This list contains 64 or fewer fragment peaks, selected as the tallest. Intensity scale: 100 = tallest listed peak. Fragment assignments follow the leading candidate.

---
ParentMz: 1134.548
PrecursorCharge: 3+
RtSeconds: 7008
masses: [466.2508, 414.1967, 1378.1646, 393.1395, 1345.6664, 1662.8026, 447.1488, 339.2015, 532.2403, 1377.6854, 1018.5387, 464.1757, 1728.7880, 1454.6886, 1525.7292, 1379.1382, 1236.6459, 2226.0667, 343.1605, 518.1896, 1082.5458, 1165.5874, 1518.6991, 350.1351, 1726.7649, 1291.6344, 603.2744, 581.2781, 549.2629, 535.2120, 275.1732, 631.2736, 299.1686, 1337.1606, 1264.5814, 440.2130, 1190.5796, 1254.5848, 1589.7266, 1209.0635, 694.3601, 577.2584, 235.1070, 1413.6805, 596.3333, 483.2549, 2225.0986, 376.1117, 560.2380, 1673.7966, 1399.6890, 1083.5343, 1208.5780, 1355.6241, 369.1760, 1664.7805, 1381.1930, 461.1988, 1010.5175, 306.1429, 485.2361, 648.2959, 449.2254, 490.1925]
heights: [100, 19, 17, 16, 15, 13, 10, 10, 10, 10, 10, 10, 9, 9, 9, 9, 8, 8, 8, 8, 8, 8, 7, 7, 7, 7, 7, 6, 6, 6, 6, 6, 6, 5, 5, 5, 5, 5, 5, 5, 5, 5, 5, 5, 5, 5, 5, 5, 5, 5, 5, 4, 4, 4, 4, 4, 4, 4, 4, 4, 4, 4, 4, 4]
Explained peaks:
- 466.25: y4
- 581.28: y5
- 694.36: y6
- 1082.55: y9
- 1254.58: y11
- 1355.62: y12
- 1518.70: y13
- 1589.73: y14
- 1726.76: y15
- 1208.58: y22++
- 1377.69: y25++
- 299.17: b3
- 414.20: b4
- 577.26: b5
- 648.30: b6
- 449.23: y4-NH3
- 1018.54: y9-CH4SO
- 1190.58: y11-CH4SO
- 1291.63: y12-CH4SO
- 1454.69: y13-CH4SO
- 1525.73: y14-CH4SO
- 1662.80: y15-CH4SO
- 1345.67: y25-CH4SO++
- 560.24: b5-NH3
- 631.27: b6-NH3
- 549.26: a5
- 339.20: int(PIQ)
- 343.16: int(LND)
- 350.14: int(DYA)
- 393.14: int(NDY)
- 464.18: int(NDYA)
- 483.25: int(PIQSG)
Plausible peptides:
1) ALNDYAPIQSGIMSTIHAYTGDQM[+15.9949]ILDGPHR (prob. 90%)
Elemental formula: C147H229N41O48S2; Backbone bonds with an ion: 14 of 30; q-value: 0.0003; Observed mass: 3400.622 Da

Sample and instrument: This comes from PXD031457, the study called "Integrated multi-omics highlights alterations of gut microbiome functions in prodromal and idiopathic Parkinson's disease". Conditions of this sample: organism: human gut metagenome; material: feces. Cleavage enzyme: trypsin. Measured on Q Exactive HF.